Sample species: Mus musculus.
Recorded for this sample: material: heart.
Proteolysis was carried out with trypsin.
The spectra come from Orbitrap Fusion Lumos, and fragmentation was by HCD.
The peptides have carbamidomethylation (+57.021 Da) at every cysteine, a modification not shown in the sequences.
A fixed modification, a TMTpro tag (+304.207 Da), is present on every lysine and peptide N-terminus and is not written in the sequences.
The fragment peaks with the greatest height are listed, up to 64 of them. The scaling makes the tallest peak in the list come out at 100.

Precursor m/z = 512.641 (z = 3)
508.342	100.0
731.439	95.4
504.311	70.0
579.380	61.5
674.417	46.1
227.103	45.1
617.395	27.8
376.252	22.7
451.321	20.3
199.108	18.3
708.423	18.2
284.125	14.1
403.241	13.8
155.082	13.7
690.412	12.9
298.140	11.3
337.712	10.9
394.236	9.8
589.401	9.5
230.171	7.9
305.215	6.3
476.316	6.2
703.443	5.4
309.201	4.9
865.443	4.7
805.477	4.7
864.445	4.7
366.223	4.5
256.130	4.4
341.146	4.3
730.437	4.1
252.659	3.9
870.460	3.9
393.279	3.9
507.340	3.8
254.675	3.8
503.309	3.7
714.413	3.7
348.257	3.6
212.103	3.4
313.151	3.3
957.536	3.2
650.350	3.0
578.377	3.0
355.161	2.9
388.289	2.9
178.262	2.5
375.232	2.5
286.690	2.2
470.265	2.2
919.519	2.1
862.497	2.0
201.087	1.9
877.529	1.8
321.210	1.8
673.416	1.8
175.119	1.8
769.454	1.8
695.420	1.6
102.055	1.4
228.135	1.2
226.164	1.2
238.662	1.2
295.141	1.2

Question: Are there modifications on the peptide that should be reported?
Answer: No modifications to list.

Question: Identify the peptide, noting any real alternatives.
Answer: AQIGGPEAGK
Assignment confidence: high
Next best: n/a

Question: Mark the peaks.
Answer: 508.342 (y2); 731.439 (b5); 504.311 (b2); 579.380 (y3); 674.417 (b4); 227.103 (PE internal); 617.395 (b3); 376.252 (b1); 451.321 (y1); 199.108 (PE-28 internal); 708.423 (y4); 284.125 (GPE internal); 403.241 (y5^2); 155.082 (GP internal); 690.412 (y4-18); 298.140 (PEA internal); 394.236 (y5-18^2); 589.401 (a3); 305.215 (intact tag); 476.316 (a2); 703.443 (a5); 805.477 (y5); 341.146 (GGPE internal); 254.675 (y2^2); 714.413 (b5-17); 348.257 (a1); 212.103 (GGP internal); 957.536 (b7); 355.161 (GPEA internal); 919.519 (y7); 862.497 (y6); 201.087 (EA internal); 102.055 (immonium E); 228.135 (IGG internal); 226.164 (y1^2)

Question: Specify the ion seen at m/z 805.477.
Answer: m/z 805.477 is due to y5, that is, the last 5 residues (PEAGK), charge 1+.

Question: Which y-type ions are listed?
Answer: y1, y2, y3, y4, y5, y6 and y7.